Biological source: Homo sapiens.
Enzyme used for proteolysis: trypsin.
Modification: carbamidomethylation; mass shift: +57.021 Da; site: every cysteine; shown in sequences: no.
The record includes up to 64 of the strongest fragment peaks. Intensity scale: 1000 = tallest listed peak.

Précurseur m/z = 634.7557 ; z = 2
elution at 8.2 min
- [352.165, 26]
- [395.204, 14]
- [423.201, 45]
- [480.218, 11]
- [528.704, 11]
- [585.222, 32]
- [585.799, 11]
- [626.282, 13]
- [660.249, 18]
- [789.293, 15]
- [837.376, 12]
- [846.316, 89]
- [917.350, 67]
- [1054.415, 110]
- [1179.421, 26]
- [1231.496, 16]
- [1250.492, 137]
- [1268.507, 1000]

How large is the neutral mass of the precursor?
1267.497 Da, which is the difference m/z − 1.00728 multiplied by 2.

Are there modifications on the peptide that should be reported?
Yep: phosphorylation on Y7.

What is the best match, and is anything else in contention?
VDHAGEY[Phospho]GANR - very strong

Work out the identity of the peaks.
  1268.507 precursor
  1054.415 y(9)
  846.316 y(7)
  917.350 y(8)
  423.201 b(4)
  585.222 y(10)(2+)
  352.165 b(3)
  660.249 y(5)
  789.293 y(6)
  395.204 a(4)
  480.218 b(5)

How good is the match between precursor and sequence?
The calculated m/z comes out at 634.7564, for an error of -1.1 ppm.

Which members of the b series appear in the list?
b3, b4 and b5.